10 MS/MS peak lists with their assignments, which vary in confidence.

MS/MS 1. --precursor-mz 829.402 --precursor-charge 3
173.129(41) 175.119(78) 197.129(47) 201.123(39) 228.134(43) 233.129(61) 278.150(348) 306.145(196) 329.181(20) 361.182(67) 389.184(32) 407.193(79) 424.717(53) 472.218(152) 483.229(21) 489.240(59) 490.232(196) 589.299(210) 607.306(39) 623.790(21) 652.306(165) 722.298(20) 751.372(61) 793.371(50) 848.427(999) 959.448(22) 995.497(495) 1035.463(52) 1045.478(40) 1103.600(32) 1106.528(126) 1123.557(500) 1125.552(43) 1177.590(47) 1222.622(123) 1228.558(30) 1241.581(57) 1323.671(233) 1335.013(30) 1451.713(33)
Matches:
#1 (cam)-TFTTVADNQQTVQFPVYQGER (moderate)
Observed mass: 2485.184 Da
Annotated peaks: 848.427 [y7], 1123.557 [y9], 995.497 [y8], 278.150 [a2], 1323.671 [y11], 589.299 [b5-H2O], 306.145 [b2], 490.232 [b4-H2O], 652.306 [y5], 472.218 [y4-NH3], 1106.528 [y9-NH3], 1222.622 [y10], 407.193 [b3], 175.119 [y1], 361.182 [y3], 751.372 [y6], 489.240 [y4], 424.717 [y7 2+], 1035.463 [b9], 793.371 [b7], 197.129 [internal PV], 228.134 [internal VQ], 173.129 [internal TV-CO], 201.123 [internal TV], 607.306 [b5], 1451.713 [y12], 389.184 [b3-H2O], 329.181 [internal QTV]

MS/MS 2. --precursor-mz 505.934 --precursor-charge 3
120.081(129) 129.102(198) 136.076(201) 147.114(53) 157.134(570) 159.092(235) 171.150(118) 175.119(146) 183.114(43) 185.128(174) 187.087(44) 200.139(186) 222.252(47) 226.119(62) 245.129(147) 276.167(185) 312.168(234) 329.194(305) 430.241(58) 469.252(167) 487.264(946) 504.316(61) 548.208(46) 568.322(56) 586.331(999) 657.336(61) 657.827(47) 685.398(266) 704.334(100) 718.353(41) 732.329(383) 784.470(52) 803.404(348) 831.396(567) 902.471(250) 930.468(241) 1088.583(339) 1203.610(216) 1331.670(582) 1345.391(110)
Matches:
#1 ALQDGPQVVVGTPGR, carrying a sodium ion in place of a proton (+21.982 Da) at an undetermined site (high)
Protein: ATP-dependent RNA helicase eIF4A (BJF96_g2161, A0A2J8CBQ1); Protein positions: 138-152; Observed mass: 1514.780 Da
Annotated peaks: 586.331 [y6], 487.264 [y5], 1331.670 [y13], 157.134 [a2], 831.396 [b8], 732.329 [b7], 803.404 [a8], 329.194 [y3], 685.398 [y7], 902.471 [a9], 930.468 [b9], 312.168 [y3-NH3], 1203.610 [y12], 185.128 [b2], 469.252 [y5-H2O], 175.119 [y1], 704.334 [a7], 226.119 [internal PQ], 657.336 [y13-H2O 2+], 430.241 [y4], 568.322 [y6-H2O], 784.470 [y8], 657.827 [y13-NH3 2+]

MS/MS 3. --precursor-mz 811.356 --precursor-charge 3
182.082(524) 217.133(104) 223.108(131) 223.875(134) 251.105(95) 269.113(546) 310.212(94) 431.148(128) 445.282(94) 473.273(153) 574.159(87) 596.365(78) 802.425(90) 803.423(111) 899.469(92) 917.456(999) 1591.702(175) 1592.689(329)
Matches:
#1 YPIVSIEDPFAEDDWEAWSY (high)
Protein: Enolase (BJF96_g7533, A0A2J8FR21); Protein positions: 291-310; Observed mass: 2431.046 Da
Annotated peaks: 917.456 [b8], 269.113 [y2], 182.082 [y1], 1591.702 [b14], 473.273 [b4], 251.105 [y2-H2O], 310.212 [internal PIV], 802.425 [b7]

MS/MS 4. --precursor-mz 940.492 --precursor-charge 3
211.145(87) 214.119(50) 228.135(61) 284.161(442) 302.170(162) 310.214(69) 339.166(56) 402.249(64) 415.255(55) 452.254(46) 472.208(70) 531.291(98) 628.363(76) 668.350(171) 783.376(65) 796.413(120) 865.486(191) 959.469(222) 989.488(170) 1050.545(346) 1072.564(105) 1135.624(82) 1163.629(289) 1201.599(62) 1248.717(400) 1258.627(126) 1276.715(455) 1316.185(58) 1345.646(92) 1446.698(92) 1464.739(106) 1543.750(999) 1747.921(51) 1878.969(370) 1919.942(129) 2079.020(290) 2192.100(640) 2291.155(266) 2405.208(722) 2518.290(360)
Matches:
#1 STLINVLTGELIPTSGEIYQHENIR plus a sodium ion in place of a proton (+21.982 Da), site not determined (high)
Protein: Uncharacterized protein (BJF96_g5466, A0A2J8EWS0); Protein positions: 717-741; Observed mass: 2818.454 Da
Annotated peaks: 1543.750 [y13], 2405.208 [y21], 2192.100 [y19], 1276.715 [b12], 284.161 [b3-H2O], 1248.717 [a12], 2518.290 [y22], 1050.545 [b10], 2079.020 [y18], 1163.629 [b11], 2291.155 [y20], 959.469 [y7], 668.350 [y5], 989.488 [y17 2+], 302.170 [b3], 1258.627 [y10], 796.413 [y6], 1072.564 [y8], 531.291 [y4], 1446.698 [y12], 1345.646 [y11], 211.145 [internal IP], 628.363 [b6], 402.249 [y3], 1201.599 [y9], 228.135 [internal IN], 1316.185 [y23 2+], 415.255 [b4], 1747.921 [b17], 214.119 [internal NV]

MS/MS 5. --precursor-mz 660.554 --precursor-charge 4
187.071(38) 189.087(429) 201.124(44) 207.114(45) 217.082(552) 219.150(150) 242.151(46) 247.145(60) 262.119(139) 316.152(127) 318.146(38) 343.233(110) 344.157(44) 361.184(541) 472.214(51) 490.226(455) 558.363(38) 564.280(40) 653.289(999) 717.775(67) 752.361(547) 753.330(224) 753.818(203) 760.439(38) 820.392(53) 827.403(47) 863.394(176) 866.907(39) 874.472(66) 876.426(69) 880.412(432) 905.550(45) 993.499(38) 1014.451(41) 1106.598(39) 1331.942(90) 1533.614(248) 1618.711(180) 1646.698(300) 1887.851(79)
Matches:
#1 SEVFSTFSDNQPGVLIQVYEGER with a calcium ion in place of two protons (+37.947 Da); the site is not settled (low)
Observed mass: 2638.187 Da
Annotated peaks: 653.289 [y5], 217.082 [b2], 752.361 [y6], 361.184 [y3], 490.226 [y4], 880.412 [y7], 189.087 [a2], 1646.698 [b15], 1533.614 [b14], 1618.711 [a15], 863.394 [y7-NH3], 219.150 [internal VF-CO], 316.152 [b3], 1887.851 [b17], 247.145 [internal VF], 472.214 [y4-H2O], 242.151 [internal IQ], 344.157 [y3-NH3], 1106.598 [y9], 993.499 [y8], 187.071 [internal EG], 318.146 [y5-H2O 2+]

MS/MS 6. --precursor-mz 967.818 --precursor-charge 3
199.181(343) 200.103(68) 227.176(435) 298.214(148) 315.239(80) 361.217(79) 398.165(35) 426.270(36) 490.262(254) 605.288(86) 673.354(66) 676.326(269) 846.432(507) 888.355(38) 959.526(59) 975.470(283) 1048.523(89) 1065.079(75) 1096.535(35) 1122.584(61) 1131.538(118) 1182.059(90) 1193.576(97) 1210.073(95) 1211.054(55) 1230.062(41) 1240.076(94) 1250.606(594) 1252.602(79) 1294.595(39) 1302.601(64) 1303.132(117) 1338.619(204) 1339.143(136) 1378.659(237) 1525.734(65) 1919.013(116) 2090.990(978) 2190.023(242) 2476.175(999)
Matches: unidentified
Observed mass: 2900.432 Da

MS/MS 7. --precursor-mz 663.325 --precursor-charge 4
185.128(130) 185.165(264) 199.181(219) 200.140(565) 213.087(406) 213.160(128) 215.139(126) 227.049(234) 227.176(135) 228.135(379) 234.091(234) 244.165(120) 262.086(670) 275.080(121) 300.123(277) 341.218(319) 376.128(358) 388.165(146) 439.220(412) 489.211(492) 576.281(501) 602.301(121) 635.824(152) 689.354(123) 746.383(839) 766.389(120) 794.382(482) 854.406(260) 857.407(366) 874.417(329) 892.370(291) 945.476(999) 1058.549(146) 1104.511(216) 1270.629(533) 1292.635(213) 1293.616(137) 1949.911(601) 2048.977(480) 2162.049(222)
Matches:
#1 TC(cam)NLLVAIEEQSPDIAQGLHYEK, carrying a sodium ion in place of a proton (+21.982 Da) at an undetermined site (high)
Observed mass: 2649.271 Da
Annotated peaks: 945.476 [y8], 746.383 [y6], 262.086 [b2], 1949.911 [y17], 200.140 [internal NL-CO], 1270.629 [y11], 576.281 [y4], 489.211 [b4], 2048.977 [y18], 439.220 [y3], 213.087 [internal PD], 228.135 [internal NL], 857.407 [y7-NH3], 376.128 [b3], 341.218 [internal NLL], 185.165 [internal LV-CO], 234.091 [a2], 2162.049 [y19], 199.181 [internal LL-CO], 635.824 [y11 2+], 1058.549 [y9], 388.165 [internal C(cam)NL], 1293.616 [b11], 227.176 [internal LL], 185.128 [internal AI], 213.160 [internal LV], 689.354 [y5], 275.080 [internal C(cam)N], 602.301 [b5]

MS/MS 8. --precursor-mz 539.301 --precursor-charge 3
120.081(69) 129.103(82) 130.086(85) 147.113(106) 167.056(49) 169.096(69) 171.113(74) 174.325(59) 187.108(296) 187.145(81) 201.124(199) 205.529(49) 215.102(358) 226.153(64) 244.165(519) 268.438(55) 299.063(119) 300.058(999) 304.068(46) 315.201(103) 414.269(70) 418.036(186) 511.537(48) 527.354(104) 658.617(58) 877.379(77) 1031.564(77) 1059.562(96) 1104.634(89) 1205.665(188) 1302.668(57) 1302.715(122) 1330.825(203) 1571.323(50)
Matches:
#1 VDVPTDIDVILVAPK + a sodium ion in place of a proton (+21.982 Da) (site open) (high)
Protein: Ketol-acid reductoisomerase, mitochondrial (BJF96_g7234, A0A2J8BXJ1); Protein positions: 190-204; Observed mass: 1614.881 Da
Annotated peaks: 244.165 [y2], 215.102 [b2], 187.108 [a2], 1205.665 [y11], 1302.715 [y12], 147.113 [y1], 527.354 [y5], 315.201 [y3], 1104.634 [y10], 130.086 [y1-NH3], 129.103 [y1-H2O], 877.379 [b8], 171.113 [internal VA], 414.269 [y4], 169.096 [internal AP], 226.153 [y2-H2O]

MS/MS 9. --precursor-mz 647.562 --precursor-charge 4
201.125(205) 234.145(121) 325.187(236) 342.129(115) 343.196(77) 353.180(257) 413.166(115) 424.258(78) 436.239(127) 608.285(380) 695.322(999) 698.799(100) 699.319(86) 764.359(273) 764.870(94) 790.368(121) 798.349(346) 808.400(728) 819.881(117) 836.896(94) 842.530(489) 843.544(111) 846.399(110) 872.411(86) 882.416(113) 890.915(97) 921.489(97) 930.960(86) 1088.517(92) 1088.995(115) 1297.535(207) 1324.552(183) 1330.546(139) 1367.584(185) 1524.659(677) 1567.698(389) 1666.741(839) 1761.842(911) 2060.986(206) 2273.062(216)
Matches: unidentified
Observed mass: 2586.219 Da

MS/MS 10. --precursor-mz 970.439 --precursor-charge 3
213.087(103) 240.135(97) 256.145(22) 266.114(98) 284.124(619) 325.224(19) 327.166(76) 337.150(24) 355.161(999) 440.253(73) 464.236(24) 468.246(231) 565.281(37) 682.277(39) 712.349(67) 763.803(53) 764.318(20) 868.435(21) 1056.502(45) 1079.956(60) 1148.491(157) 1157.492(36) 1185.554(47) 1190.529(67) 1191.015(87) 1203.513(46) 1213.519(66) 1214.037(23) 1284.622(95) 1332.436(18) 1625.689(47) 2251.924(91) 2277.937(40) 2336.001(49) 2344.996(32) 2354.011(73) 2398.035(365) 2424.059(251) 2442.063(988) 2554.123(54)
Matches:
#1 DPAAIPWSETGAEYVVESTGVFTTTDK with a calcium ion in place of two protons (+37.947 Da) (unlocalised) (low)
Observed mass: 2908.295 Da
Annotated peaks: 355.161 [b4], 2442.063 [y22], 284.124 [b3], 2424.059 [y22-H2O], 468.246 [b5], 213.087 [b2], 266.114 [b3-H2O], 240.135 [internal PAA], 1284.622 [y12], 327.166 [a4], 712.349 [y6], 1079.956 [y20 2+], 1625.689 [b15], 1185.554 [y11], 1056.502 [y10], 565.281 [y5], 2344.996 [b22], 337.150 [b4-H2O], 464.236 [y4], 868.435 [y8]

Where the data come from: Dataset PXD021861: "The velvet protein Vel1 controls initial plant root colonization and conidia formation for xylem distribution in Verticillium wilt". The specimen is from Verticillium dahliae JR2. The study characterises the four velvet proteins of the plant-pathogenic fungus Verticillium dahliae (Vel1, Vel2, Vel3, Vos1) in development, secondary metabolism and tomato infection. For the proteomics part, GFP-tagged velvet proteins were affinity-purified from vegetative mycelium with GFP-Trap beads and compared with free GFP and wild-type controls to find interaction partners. Mycelium grown 72 h in potato dextrose medium; lysate GFP-Trap pull-down, glycine elution, chloroform-methanol precipitation, RapiGest, trypsin digestion, StageTip cleanup; nanoLC on PepMap C18 50 cm column, Q Exactive HF, HCD, label-free quantification. Peptides were produced with trypsin as the protease. The instrument used was Q Exactive HF. Multiply charged fragments may be listed at their singly charged m/z, since the data were charge-deconvoluted.